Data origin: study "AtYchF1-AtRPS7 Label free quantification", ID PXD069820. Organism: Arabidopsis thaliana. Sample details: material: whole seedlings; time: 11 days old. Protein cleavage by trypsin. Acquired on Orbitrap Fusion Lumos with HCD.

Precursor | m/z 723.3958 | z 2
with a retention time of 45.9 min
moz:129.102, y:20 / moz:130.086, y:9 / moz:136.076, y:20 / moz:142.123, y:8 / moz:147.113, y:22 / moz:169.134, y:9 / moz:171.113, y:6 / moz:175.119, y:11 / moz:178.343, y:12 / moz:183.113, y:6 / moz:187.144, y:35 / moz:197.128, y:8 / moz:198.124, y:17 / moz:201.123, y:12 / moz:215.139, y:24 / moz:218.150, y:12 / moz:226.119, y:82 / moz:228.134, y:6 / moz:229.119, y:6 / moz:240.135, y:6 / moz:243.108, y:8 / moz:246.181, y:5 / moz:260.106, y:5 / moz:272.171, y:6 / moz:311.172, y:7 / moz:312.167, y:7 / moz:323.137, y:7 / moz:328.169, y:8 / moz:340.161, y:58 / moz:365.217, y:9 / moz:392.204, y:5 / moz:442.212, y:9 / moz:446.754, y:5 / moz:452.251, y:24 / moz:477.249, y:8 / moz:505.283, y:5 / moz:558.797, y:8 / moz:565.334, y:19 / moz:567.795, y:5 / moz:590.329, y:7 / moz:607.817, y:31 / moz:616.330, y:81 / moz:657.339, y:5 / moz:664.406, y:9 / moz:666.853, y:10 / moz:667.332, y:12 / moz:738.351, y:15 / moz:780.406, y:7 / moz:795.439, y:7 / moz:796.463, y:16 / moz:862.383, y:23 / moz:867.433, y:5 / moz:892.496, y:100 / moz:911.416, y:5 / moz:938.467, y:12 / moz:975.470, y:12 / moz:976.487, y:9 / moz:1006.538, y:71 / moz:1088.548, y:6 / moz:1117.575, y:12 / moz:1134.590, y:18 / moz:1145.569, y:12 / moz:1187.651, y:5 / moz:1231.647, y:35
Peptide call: ITPQNPMVISFAK [99%]
Modified residues: none; Calculated monoisotopic mass: 1444.7748 Da; Backbone bonds with an ion: 12 of 12; Observed mass: 1444.777 Da
Peaks accounted for: 147.113 (y1 +K), 218.150 (y2 +A), 365.217 (y3 +F), 452.251 (y4 +S), 565.334 (y5 +I), 664.406 (y6 +V), 795.439 (y7 +M), 892.496 (y8 +P), 446.754 (y8++), 1006.538 (y9 +N), 1134.590 (y10 +Q), 567.795 (y10++), 1231.647 (y11 +P), 616.330 (y11++), 666.853 (y12++ +T), 215.139 (b2 +IT), 129.102 (y1-H2O), 130.086 (y1-NH3), 201.123 (y2-NH3), 1117.575 (y10-NH3), 558.797 (y10-H2O++), 607.817 (y11-NH3++), 197.128 (b2-H2O), 187.144 (a2), 198.124 (internal PQ-CO), 226.119 (internal PQ), 243.108 (internal QN), 328.169 (internal PMV), 340.161 (internal PQN), 442.212 (internal NPMV)